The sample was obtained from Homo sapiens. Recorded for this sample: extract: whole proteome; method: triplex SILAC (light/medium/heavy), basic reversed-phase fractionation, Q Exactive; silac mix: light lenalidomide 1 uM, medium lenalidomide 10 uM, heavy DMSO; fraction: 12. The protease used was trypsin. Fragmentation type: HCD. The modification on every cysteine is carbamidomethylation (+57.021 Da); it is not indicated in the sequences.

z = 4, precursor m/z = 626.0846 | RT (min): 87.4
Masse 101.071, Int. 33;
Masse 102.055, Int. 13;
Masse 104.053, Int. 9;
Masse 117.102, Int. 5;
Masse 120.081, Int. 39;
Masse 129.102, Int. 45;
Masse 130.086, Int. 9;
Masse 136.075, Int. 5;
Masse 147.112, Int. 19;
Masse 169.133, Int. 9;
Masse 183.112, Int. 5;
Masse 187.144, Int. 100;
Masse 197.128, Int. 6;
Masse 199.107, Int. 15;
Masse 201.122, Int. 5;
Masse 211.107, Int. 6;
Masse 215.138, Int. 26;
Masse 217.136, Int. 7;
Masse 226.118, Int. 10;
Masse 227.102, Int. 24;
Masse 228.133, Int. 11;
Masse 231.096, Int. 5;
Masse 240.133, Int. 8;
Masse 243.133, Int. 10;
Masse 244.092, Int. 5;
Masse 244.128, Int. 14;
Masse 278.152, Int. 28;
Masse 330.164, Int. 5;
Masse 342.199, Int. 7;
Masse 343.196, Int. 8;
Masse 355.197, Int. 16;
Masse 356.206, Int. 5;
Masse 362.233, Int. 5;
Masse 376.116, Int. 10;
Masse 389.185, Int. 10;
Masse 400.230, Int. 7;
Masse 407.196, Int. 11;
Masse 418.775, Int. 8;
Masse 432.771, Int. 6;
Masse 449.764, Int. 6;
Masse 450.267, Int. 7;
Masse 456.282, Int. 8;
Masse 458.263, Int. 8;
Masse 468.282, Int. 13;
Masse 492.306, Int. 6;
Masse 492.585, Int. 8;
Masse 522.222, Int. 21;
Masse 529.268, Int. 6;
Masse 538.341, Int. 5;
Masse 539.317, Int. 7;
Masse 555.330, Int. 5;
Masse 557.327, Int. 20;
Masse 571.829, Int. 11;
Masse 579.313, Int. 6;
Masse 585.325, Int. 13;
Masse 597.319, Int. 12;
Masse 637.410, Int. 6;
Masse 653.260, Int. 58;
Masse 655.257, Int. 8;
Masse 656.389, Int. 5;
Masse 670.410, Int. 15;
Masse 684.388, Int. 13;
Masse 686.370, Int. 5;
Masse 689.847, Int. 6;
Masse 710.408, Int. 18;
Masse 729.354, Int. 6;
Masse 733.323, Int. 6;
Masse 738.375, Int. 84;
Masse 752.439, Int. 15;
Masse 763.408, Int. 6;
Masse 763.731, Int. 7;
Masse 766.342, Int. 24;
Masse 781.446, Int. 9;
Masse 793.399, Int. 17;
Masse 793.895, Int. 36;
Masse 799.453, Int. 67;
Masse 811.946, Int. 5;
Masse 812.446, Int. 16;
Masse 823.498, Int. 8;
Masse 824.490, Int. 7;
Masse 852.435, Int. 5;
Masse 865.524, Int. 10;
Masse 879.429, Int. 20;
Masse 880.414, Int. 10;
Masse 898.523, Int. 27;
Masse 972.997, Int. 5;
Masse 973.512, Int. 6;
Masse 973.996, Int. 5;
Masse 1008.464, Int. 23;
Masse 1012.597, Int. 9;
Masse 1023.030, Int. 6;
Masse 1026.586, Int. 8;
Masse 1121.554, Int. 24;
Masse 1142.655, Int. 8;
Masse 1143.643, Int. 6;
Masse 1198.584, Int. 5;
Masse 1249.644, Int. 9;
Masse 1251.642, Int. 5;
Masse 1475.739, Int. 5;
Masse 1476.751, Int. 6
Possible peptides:
#1 TLDKVLEVQPEKLELIMDEMK | firm
Mods: none
Chemical formula: C110H189N25O36S2
Monoisotopic mass: 2500.3168 Da
Precursor error: -3.0 ppm
Protein: Pumilio homolog 3 (PUM3, Q15397)
Taxon: Homo sapiens
Peak annotations: {"187.144": "a2", "738.375": "y12²⁺", "799.453": "b7", "653.260": "y5", "129.102": "y1-H2O", "793.895": "y13-NH3²⁺", "101.071": "imm. Q", "278.152": "y2", "898.523": "b8", "215.138": "b2", "1121.554": "y9", "766.342": "y6", "227.102": "int. PE", "1008.464": "y8", "522.222": "y4", "879.429": "y7", "557.327": "b5", "147.112": "y1", "710.408": "int. PEKLEL", "793.399": "y13-H2O²⁺", "355.197": "int. PEK", "670.410": "b6", "199.107": "int. PE-CO", "244.128": "int. DK", "468.282": "int. PEKL", "102.055": "imm. E", "597.319": "int. PEKLE", "228.133": "int. VQ", "407.196": "y3", "226.118": "int. QP", "389.185": "y3-H2O", "243.133": "int. LE", "376.116": "int. MDE", "130.086": "y1-NH3", "104.053": "imm. M", "781.446": "b7-H2O", "1249.644": "y10", "492.585": "y12³⁺", "458.263": "b4", "343.196": "int. DKV", "1026.586": "b9", "456.282": "int. LDKV", "539.317": "b5-H2O", "342.199": "int. VLE", "400.230": "b7²⁺", "449.764": "b8²⁺", "1476.751": "y12 13C", "197.128": "b2-H2O", "689.847": "y11²⁺", "811.946": "b14²⁺", "330.164": "b3", "1475.739": "y12", "972.997": "y16²⁺"}